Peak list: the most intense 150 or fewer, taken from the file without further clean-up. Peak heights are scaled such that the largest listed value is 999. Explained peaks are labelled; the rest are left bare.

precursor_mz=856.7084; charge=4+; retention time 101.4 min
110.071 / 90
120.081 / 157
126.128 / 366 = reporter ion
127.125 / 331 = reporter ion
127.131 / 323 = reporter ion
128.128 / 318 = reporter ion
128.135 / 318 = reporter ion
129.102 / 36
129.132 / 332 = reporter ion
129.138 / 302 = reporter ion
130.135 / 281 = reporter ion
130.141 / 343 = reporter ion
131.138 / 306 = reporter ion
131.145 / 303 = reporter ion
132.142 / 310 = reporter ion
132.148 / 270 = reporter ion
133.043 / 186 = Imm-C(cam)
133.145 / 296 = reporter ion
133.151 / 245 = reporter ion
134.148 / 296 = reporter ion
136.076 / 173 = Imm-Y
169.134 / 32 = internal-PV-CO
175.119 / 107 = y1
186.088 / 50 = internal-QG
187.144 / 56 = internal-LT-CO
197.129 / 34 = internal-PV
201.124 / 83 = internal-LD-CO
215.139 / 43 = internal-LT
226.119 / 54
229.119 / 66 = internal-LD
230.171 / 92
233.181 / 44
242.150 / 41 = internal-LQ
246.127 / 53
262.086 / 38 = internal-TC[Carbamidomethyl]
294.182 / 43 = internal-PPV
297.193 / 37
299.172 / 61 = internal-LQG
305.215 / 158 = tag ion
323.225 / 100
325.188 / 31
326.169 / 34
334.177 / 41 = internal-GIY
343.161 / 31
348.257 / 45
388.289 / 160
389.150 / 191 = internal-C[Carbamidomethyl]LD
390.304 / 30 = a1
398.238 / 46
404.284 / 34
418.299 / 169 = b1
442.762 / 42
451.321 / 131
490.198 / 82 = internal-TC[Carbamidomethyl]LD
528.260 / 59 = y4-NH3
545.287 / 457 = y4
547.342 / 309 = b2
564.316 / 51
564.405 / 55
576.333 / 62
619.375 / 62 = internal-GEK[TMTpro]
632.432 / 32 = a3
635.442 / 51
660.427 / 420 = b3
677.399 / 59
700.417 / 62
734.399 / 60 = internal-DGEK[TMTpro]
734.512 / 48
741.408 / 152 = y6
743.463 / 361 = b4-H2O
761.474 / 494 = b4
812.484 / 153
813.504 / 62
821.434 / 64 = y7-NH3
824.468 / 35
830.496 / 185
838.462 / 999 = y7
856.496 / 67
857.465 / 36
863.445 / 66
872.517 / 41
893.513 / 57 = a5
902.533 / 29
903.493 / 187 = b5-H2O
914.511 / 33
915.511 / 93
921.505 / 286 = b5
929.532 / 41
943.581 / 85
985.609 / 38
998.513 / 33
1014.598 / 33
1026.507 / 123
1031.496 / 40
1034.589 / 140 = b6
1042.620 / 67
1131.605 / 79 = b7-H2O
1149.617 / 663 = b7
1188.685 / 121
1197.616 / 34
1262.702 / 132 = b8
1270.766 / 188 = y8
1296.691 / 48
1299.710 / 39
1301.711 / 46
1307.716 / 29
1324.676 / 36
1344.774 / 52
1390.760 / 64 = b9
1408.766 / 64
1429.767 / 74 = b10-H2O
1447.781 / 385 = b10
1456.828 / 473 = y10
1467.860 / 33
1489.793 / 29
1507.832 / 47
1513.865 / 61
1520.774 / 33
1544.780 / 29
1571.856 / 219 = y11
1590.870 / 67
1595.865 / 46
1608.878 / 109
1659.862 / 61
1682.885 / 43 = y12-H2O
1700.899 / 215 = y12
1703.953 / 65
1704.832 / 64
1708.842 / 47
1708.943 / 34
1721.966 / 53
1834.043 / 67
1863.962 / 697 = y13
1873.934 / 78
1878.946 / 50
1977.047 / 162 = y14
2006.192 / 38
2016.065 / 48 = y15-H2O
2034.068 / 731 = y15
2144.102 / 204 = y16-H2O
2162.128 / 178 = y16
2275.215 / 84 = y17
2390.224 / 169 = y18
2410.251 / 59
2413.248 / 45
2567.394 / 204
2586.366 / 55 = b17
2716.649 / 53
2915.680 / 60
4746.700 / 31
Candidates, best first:
* [TMTpro]-LELTC[Carbamidomethyl]LDLQGIYEDGEK[TMTpro]PPVPC[Carbamidomethyl]LR	0.99
Elemental formula: C139[13C]14H249N33[15N]4O46S2
Precursor mass error: -0.9 ppm
Matched intensity: 76%
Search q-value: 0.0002
Protein: Autophagy related 2A (Atg2a, A0A8I6A310)
Protein's organism: Rattus norvegicus

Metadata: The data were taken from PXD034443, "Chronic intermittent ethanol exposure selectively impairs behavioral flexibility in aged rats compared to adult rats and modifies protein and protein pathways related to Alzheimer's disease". Sample: Rattus norvegicus. Sample conditions: material: hippocampus; time: young adult (8 weeks old at start); tmt mix: ethanol gavage and water gavage rats; fraction: 3. Protease: trypsin. Which instrument? Q Exactive HF.